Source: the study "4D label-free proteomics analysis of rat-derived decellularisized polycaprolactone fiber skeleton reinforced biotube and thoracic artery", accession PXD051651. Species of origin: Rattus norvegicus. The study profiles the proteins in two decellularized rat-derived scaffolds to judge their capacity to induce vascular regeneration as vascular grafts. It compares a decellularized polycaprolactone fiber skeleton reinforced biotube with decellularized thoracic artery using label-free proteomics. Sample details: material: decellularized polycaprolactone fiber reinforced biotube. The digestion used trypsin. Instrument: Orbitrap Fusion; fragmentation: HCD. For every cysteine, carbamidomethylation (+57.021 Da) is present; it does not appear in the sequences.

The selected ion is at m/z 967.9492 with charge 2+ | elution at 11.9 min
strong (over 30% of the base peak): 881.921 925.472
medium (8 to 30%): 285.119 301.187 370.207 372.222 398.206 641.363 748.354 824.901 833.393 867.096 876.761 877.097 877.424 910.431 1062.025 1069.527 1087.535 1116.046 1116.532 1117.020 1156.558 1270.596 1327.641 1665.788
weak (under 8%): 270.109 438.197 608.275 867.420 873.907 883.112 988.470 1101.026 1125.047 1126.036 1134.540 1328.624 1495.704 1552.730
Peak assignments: 301.187 y3 +GPK, 372.222 y4 +A, 641.363 y7 +P(+15.99)GV, 925.472 y10 +P(+15.99)GN, 1069.527 y12 +GS, 1156.558 y13 +S, 1270.596 y14 +N, 1327.641 y15 +G, 1495.704 y17 +PA, 748.354 y17²⁺, 1552.730 y18 +G, 1665.788 y19 +P(+15.99), 833.393 y19²⁺, 881.921 y20²⁺ +P, 910.431 y21²⁺ +G, 270.109 b3 +DGP, 608.275 b7, 285.119 int. P(+15.99)GN, 398.206 int. P(+15.99)GVAG
Best match: DGPP(+15.99)GPAGNSGSP(+15.99)GNP(+15.99)GVAGPK
Probability: 75%
Observed mass: 1933.884 Da